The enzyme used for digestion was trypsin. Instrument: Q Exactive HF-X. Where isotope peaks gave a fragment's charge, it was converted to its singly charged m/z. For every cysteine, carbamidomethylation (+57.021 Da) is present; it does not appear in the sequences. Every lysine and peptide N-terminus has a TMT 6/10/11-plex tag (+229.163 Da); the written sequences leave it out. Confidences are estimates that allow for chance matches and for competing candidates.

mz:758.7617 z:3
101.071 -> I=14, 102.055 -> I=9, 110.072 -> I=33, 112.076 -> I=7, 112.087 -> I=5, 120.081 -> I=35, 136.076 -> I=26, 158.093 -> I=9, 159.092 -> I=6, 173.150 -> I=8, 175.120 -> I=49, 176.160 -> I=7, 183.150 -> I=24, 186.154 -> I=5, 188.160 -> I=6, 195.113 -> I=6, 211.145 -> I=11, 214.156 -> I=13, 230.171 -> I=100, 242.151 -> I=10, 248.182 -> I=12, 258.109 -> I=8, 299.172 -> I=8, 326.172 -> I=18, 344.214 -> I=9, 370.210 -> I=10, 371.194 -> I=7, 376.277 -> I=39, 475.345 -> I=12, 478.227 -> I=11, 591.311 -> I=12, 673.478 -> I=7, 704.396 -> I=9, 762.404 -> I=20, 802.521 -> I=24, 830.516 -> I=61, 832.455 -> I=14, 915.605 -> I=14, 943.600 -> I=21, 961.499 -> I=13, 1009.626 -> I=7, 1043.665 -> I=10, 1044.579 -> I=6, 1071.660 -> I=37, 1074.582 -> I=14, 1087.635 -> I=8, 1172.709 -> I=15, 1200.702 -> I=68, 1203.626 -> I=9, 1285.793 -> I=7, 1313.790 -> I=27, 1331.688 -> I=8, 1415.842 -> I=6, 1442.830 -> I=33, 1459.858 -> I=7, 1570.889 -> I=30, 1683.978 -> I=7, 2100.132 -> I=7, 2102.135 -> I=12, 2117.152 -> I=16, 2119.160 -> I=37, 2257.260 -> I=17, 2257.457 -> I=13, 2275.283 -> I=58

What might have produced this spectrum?
NKEIQELEQLLSSER 0.99

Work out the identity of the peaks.
101.071 Q immonium | 102.055 E immonium | 112.087 R-NH3 immonium | 158.093 y1-NH3 | 175.120 y1 | 214.156 internal IQ-CO | 230.171 whole tag | 242.151 internal IQ | 258.109 internal QE | 344.214 b1 | 371.194 internal EIQ | 478.227 y4 | 591.311 y5 | 673.478 a2 | 704.396 y6 | 802.521 a3 | 830.516 b3 | 832.455 y7 | 915.605 a4 | 943.600 b4 | 961.499 y8 | 1043.665 a5 | 1071.660 b5 | 1074.582 y9 | 1172.709 a6 | 1200.702 b6 | 1203.626 y10 | 1285.793 a7 | 1313.790 b7 | 1331.688 y11 | 1442.830 b8 | 1570.889 b9 | 1683.978 b10

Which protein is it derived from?
Centromere protein F (CENPF, P49454), residues 1578 to 1592.

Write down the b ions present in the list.
b1, b3, b4, b5, b6, b7, b8, b9 and b10.

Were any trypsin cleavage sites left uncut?
1, after K2.